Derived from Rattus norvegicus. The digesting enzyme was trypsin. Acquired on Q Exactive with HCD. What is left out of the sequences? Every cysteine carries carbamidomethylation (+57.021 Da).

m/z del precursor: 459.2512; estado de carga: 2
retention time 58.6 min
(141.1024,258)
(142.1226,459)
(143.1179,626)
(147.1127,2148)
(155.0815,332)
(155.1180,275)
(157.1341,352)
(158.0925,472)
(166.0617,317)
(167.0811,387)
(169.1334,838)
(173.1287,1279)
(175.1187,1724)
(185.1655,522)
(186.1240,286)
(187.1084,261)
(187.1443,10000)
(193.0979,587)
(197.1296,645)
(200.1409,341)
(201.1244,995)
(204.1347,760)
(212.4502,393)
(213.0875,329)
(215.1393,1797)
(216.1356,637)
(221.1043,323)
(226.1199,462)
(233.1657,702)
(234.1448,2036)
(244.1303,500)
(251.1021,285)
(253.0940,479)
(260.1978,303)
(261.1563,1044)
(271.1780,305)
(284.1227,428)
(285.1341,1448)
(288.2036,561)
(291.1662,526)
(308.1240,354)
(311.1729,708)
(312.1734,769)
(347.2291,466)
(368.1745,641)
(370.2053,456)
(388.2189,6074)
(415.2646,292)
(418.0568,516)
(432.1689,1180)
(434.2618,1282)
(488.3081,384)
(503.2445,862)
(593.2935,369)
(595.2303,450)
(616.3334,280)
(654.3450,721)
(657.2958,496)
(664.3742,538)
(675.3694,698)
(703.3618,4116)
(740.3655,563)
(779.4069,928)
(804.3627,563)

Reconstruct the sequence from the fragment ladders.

From precursor m/z 459.2512 and charge 2+, the neutral mass comes to 916.488 Da.

In the y series, reading runs from the C-terminus and begins at water plus a proton (19.018):
y1 147.1127: +128.0949 = K
y2 204.1347: +57.0220 = G
y3 291.1662: +87.0315 = S
y4 388.2189: +97.0527 = P
y5 503.2445: +115.0256 = D
y6 616.3334: +113.0889 = L/I
y7 703.3618: +87.0284 = S
Taking the last y ion from MH+ leaves 214.13 = a gap (could be L/I + T, in either order)

Sequence with mass gaps: [214.13 Da]SLDPSGK. Any L could be I.

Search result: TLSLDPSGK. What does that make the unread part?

TL weighs 214.132, for the gap of 214.13.
The whole peptide comes to 916.487 Da, against 916.488 measured.

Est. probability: 99%
Fragment ions: y1 at 147.1127; int(LS-CO) at 173.1287; y2-H2O at 186.1240; y2-NH3 at 187.1084; a2 at 187.1443; b2-H2O at 197.1296; int(LS) at 201.1244; y2 at 204.1347; int(DP) at 213.0875; b2 at 215.1393; y3 at 291.1662; y4-H2O at 370.2053; y4 at 388.2189; y5 at 503.2445; y6 at 616.3334; y7 at 703.3618
Looks chimeric with: FHM[Oxidation]YEGYSLSK/3 at m/z 459.88, with y2 at 234.1448; b2 at 285.1341; y3 at 347.2291; b3 at 432.1689; y4 at 434.2618; b4 at 595.2303; y6 at 654.3450